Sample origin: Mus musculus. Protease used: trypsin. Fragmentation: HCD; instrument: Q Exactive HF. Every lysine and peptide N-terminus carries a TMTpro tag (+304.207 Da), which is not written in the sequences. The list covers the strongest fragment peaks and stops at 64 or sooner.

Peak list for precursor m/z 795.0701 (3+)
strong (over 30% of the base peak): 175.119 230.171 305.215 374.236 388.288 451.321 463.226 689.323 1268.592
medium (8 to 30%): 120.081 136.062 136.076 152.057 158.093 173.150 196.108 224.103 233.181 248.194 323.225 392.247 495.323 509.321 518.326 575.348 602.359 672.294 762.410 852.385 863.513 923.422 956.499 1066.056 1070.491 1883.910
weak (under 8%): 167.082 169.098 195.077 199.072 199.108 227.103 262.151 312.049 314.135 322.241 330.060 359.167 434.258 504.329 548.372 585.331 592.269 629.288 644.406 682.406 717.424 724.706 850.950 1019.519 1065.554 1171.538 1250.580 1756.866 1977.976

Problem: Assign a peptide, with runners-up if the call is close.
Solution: S(ph)PNKPTFAYPESNSR
Match confidence: 0.99

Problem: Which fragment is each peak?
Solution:
* 175.119 = y1
* 262.151 = y2
* 463.226 = y4
* 592.269 = y5
* 689.323 = y6
* 852.385 = y7
* 923.422 = y8
* 1070.491 = y9
* 1171.538 = y10
* 1268.592 = y11
* 850.950 = y12^2
* 956.499 = y14^2
* 158.093 = y1-NH3
* 359.167 = y3-NH3
* 672.294 = y6-NH3
* 1250.580 = y11-H2O
* 585.331 = b3-H3PO4
* 509.321 = b4-H3PO4^2
* 717.424 = b8-H3PO4^2
* 762.410 = prec-H3PO4^3
* 314.135 = int. PES
* 644.406 = int. PNK
* 120.081 = imm F
* 136.076 = imm Y
* 305.215 = intact tag